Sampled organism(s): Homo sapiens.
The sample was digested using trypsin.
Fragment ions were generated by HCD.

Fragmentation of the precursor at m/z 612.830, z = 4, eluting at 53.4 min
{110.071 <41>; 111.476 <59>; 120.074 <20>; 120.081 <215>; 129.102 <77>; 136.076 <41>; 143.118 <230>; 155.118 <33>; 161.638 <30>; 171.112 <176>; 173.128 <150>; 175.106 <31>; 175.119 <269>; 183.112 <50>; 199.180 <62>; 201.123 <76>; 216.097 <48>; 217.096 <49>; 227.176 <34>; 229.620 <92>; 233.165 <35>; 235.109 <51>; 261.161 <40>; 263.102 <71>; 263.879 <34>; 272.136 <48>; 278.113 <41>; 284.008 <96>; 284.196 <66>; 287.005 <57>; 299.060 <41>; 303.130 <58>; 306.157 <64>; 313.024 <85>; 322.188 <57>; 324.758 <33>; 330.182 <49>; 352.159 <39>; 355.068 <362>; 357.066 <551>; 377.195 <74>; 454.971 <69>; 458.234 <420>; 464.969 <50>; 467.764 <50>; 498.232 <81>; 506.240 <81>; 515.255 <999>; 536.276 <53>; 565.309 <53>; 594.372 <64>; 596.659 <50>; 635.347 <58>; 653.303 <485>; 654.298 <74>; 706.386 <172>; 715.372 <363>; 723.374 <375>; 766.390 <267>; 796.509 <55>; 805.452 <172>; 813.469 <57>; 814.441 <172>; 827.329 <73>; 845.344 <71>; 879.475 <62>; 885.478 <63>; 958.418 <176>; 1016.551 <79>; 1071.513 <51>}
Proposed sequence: AVLAHVDVQTLSSQ(deam)LAVTVGPGER, fair; or AVLAHVDVQTLSSQLAVTVGPGER as its M+1 isotope, speculative
Source protein: Immunoglobulin superfamily member 8 (IGSF8, Q969P0)
Position in protein: 291-314
Fragment matches under the best match: y5 515.255; y4 458.234; y7 715.372; y1 175.119; a2 143.118; b2 171.112; y8 814.441; b7 706.386; b8 805.452; y4 2+ 229.620; y5-NH3 498.232; b10-H2O 1016.551; b3 284.196; y9 885.478; int(LAH) 322.188; H immonium 110.071; int(HVD) 352.159